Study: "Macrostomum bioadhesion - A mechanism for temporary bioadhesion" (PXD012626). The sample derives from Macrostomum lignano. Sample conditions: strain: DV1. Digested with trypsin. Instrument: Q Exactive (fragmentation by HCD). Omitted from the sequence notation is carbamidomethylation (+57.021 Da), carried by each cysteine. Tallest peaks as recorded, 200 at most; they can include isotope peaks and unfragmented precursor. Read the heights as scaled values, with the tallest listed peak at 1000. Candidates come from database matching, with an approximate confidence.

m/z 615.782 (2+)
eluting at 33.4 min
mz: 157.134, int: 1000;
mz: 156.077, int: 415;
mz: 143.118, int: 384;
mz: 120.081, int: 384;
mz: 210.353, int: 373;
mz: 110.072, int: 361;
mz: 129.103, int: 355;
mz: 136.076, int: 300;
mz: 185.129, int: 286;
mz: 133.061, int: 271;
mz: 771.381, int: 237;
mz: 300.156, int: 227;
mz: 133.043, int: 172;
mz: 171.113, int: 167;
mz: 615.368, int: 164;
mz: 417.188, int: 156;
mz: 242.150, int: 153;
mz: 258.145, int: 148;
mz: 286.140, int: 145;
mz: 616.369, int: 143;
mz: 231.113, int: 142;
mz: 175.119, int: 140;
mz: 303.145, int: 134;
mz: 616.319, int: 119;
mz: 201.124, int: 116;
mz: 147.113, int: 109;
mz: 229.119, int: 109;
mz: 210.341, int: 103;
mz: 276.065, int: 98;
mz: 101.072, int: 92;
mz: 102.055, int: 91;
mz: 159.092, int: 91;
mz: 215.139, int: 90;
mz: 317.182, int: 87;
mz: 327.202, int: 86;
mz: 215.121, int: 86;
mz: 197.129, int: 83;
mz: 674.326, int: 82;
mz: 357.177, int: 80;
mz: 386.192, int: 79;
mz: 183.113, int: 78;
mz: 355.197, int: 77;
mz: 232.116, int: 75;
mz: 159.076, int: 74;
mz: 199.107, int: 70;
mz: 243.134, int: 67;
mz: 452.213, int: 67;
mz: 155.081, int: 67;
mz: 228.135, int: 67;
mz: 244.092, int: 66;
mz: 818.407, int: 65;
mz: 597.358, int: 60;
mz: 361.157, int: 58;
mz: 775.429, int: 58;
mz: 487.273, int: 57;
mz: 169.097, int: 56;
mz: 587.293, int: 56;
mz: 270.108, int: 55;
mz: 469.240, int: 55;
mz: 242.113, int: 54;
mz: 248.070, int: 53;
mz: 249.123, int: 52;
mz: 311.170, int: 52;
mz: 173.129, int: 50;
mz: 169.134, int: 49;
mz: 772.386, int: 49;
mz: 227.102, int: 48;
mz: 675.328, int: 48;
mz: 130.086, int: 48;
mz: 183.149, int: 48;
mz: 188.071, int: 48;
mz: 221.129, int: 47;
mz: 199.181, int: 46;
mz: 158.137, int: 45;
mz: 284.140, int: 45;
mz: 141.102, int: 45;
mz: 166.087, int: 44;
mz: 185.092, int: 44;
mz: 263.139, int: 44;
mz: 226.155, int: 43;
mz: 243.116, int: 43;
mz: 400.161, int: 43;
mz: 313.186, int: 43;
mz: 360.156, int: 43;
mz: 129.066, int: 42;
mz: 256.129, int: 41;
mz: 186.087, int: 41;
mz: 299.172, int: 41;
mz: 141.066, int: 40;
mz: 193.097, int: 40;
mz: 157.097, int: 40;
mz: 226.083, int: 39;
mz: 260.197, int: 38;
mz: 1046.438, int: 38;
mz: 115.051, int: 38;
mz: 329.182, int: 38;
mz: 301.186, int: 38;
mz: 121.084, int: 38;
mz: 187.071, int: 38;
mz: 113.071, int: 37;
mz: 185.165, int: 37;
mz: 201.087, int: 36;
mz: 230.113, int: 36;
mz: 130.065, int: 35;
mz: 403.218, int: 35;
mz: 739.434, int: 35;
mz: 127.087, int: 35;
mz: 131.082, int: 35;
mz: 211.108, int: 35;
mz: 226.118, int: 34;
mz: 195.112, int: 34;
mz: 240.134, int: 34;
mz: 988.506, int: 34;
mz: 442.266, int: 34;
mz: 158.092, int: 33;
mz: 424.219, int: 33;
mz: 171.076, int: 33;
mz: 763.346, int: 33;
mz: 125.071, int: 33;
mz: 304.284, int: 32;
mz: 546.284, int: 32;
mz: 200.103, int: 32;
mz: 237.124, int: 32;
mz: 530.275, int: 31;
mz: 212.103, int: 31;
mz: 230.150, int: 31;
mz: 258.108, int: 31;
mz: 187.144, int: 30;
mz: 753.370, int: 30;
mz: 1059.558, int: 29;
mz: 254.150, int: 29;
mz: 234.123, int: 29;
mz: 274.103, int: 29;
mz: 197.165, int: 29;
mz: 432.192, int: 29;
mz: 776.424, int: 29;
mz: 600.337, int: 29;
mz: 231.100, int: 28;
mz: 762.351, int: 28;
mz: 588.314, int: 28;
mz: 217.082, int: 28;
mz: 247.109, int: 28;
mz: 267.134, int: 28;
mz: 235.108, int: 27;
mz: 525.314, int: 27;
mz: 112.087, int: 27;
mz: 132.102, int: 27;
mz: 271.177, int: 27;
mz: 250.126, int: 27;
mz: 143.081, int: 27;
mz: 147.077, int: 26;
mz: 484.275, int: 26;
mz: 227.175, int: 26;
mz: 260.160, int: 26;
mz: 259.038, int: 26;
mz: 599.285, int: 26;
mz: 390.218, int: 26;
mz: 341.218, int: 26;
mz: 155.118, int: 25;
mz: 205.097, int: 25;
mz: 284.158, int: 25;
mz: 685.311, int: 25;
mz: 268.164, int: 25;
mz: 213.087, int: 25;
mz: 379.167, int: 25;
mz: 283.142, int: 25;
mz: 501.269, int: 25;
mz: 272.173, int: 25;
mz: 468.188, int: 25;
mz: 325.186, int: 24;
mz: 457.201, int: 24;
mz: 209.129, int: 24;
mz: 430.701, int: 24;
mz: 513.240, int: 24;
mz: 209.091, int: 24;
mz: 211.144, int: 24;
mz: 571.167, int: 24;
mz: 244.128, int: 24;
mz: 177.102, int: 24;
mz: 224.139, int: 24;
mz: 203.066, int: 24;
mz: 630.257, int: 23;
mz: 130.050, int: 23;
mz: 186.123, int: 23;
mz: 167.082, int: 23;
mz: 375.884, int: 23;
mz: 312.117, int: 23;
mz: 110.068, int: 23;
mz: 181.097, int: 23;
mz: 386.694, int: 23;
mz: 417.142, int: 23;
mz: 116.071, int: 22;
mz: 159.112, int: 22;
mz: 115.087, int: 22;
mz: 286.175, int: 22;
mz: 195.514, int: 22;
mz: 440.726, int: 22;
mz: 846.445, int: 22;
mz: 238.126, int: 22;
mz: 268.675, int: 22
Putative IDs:
- AIDCPSGINFH: confident
Mods: only the fixed ones | Chemical formula: C53H79N15O17S | Matched intensity: 32% | Observed mass: 1229.549 Da | Stretches of unproven order: A1-I2
Interpreted peaks:
mz,ion
156.077,y1+
303.145,y2+
417.188,y3+
530.275,y4+
587.293,y5+
674.326,y6+
771.381,y7+
386.192,y7++
1046.438,y9+
185.129,b2+
300.156,b3+
400.161,y3-NH3+
753.370,y7-H2O+
457.201,y8-H2O++
157.134,a2+
240.134,SGI-H2O internal
242.113,PSG internal
258.145,SGI internal
355.197,PSGI internal
469.240,PSGIN internal
110.072,immonium H
120.081,immonium F
133.043,immonium C(cam)
121.084,immonium F isotope
158.137,a2+ isotope
386.694,y7++ isotope
675.328,y6+ isotope
772.386,y7+ isotope